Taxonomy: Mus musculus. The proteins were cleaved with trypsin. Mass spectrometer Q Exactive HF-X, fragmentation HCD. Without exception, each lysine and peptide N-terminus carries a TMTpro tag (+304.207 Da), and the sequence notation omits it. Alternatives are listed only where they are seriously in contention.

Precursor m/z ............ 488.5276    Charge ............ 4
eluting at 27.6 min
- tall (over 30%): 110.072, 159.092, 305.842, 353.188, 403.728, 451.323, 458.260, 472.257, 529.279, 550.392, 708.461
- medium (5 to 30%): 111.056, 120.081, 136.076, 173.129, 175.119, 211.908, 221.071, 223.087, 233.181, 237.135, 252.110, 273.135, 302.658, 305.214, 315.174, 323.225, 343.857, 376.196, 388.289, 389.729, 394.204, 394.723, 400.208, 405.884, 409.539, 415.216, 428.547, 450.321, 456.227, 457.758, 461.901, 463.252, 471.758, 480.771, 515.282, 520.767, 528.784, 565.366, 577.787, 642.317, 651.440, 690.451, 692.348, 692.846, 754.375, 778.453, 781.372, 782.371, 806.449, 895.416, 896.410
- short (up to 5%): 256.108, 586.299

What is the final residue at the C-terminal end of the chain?
Lysine, symbol K.

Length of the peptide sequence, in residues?
Residue count: 13.

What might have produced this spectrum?
RGGSGSHNWGTVK [99%]

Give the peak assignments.
Imm-W 159.092, y1+ 451.323, b7++ 472.257, Imm-H 110.072, b8++ 529.279, b8+++ 353.188, b6++ 403.728, y4+ 708.461, y2+ 550.392, b7+++ 315.174, y3+ 651.440, intact tag 305.214, b6+ 806.449, y4-H2O+ 690.451, b7-H2O++ 463.252, b10-NH3++ 642.317, b6-H2O++ 394.723, b8-NH3++ 520.767, b11-NH3++ 692.846, a6+ 778.453, b9+++ 415.216, b11-H2O++ 692.348, int HN 252.110

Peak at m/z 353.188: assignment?
The m/z 353.188 peak is b8+++, meaning the first 8 residues (RGGSGSHN), charge 3+.

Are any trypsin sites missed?
1 left uncut: after R1.